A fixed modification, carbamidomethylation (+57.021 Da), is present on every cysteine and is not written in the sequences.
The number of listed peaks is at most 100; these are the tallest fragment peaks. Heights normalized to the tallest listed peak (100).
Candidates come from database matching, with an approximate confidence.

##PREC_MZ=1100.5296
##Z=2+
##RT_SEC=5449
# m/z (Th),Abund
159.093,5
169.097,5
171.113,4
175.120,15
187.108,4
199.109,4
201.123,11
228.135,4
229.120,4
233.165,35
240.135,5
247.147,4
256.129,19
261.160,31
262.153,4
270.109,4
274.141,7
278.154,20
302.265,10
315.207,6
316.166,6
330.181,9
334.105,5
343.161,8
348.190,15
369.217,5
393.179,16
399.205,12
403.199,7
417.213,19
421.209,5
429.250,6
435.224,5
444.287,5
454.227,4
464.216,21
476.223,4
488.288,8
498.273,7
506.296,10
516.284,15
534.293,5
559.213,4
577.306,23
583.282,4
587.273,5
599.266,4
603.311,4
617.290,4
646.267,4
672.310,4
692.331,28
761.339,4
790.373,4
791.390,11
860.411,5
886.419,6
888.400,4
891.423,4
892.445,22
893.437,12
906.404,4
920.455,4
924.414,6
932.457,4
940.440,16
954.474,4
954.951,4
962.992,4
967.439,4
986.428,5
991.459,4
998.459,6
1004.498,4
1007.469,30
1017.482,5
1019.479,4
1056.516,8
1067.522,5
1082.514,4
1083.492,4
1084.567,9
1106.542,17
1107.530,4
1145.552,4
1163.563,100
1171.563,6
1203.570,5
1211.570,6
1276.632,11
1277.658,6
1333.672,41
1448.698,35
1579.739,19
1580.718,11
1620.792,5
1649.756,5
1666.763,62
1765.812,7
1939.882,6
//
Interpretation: FLSSVSMDGIGVDTVDLADMK
Match confidence: 99%
Molecular formula: C94H154N22O34S2
Calculated mass: 2199.0439 Da
Mass error: +0.3 ppm
Explained intensity: 69%
From protein: Adhesin-like protein (Esi_0238_0014, D7FSQ1)
Position in protein: 127-147
Protein's organism: Ectocarpus siliculosus
Measured neutral mass: 2199.045 Da
Residues the ladder does not order: F1-L2, M20-K21
Annotated peaks: {"278.154": "y2", "393.179": "y3", "464.216": "y4", "577.306": "y5", "692.331": "y6", "791.390": "y7", "892.445": "y8", "1007.469": "y9", "1106.542": "y10", "1163.563": "y11", "1276.632": "y12", "1333.672": "y13", "1448.698": "y14", "1579.739": "y15", "790.373": "y15(2+)", "1666.763": "y16", "1765.812": "y17", "1939.882": "y19", "261.160": "b2", "348.190": "b3", "435.224": "b4", "534.293": "b5", "924.414": "b9", "1145.552": "y11-H2O", "1649.756": "y16-NH3", "330.181": "b3-H2O", "417.213": "b4-H2O", "516.284": "b5-H2O", "603.311": "b6-H2O", "906.404": "b9-H2O", "1019.479": "b10-H2O", "233.165": "a2", "506.296": "a5", "169.097": "SV-H2O internal", "171.113": "GI internal", "187.108": "SV internal", "201.123": "LS internal", "228.135": "GIG internal", "229.120": "DL internal", "256.129": "SSV-H2O internal", "274.141": "SSV internal", "334.105": "SMD internal", "343.161": "DGIG internal"}

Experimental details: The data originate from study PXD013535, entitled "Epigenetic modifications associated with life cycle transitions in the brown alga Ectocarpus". The sample derives from Ectocarpus siliculosus. Recorded for this sample: strain: Ec32; material: histones from isolated nuclei; extract: acid-extracted histones, SDS-PAGE gel band, protease digest. Proteolysis was carried out with trypsin. The peptide ions were fragmented by HCD; the mass spectrometer was Q Exactive HF-X.